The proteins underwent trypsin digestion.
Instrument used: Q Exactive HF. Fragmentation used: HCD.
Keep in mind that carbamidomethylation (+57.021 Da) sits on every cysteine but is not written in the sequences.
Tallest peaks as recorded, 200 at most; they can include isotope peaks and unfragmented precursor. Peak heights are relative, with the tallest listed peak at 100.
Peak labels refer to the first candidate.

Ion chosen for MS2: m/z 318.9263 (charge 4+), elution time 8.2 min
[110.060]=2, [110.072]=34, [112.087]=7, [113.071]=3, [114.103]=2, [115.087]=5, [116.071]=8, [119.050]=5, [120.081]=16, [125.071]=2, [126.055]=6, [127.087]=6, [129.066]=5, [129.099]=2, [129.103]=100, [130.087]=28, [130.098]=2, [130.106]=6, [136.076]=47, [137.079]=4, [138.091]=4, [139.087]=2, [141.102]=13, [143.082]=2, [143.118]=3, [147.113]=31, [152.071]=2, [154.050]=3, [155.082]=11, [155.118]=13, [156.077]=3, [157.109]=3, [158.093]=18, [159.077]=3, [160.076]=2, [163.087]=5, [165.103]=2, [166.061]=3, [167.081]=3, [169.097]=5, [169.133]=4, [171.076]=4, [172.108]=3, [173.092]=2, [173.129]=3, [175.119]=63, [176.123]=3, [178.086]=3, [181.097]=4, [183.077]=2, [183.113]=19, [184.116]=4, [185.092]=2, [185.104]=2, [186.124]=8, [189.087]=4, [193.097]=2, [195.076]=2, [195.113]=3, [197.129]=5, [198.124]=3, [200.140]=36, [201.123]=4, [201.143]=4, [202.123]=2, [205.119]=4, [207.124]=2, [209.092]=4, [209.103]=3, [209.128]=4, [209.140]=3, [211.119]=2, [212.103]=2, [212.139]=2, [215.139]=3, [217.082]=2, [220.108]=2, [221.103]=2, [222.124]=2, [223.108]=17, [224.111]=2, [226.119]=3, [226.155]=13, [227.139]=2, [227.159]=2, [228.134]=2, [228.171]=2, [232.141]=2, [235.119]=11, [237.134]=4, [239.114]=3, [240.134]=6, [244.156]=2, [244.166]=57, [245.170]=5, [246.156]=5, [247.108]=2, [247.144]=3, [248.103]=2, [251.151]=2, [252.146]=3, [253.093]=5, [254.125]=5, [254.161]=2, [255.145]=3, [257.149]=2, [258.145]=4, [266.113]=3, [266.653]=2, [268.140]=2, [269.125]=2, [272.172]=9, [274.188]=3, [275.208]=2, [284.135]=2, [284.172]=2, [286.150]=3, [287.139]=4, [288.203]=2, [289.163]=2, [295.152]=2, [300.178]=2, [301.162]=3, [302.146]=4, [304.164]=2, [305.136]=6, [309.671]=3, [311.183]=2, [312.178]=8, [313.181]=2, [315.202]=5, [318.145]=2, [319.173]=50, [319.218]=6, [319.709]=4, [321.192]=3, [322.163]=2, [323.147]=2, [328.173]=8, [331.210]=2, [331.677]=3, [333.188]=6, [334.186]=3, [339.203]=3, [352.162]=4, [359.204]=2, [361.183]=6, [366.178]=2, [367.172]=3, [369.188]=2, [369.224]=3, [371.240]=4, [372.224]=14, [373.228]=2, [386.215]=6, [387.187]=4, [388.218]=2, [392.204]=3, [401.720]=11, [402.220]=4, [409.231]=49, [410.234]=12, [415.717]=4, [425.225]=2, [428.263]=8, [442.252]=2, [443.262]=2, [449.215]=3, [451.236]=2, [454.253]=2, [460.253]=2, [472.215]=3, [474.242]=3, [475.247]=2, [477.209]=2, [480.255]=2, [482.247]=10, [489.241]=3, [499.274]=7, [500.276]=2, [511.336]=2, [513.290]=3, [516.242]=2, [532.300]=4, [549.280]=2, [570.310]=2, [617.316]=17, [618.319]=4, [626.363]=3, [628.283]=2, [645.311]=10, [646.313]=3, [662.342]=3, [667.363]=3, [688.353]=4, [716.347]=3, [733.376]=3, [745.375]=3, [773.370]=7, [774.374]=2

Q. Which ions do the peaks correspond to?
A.
129.103: y_1-18
244.166: y_2
136.076: imm Y
147.113: y_1
130.087: y_1-17
372.224: y_4
226.155: y_2-18
328.173: int. GNR
186.124: b_2
112.087: imm R-17
130.106: y_1-18 isotope
245.170: y_2 isotope
169.097: b_2-17
315.202: y_3
415.717: b_8(2+)
137.079: imm Y isotope
667.363: b_7
513.290: b_5
226.119: b_3-17
334.186: b_7(2+)
301.162: b_9(3+)
113.071: b_3-18(2+)
295.152: y_6-17(2+)
311.183: int. RPG
443.262: y_5
257.149: b_5(2+)
318.145: int. PGY
373.228: y_4 isotope
227.139: y_2-17
451.236: b_9(2+)
425.225: int. GNRP
227.159: y_2-18 isotope

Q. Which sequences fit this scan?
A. {"GKGNRPGYAGAPK": "99%"}

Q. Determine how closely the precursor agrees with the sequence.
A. theoretical_mz=318.9256; error=+2.1 ppm.

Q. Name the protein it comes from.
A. Lupus La protein homolog (Ssb, P32067), residues 355 to 367.

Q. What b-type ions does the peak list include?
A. b2, b5, b7, b8 and b9.

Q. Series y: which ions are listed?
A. y1, y2, y3, y4 and y5.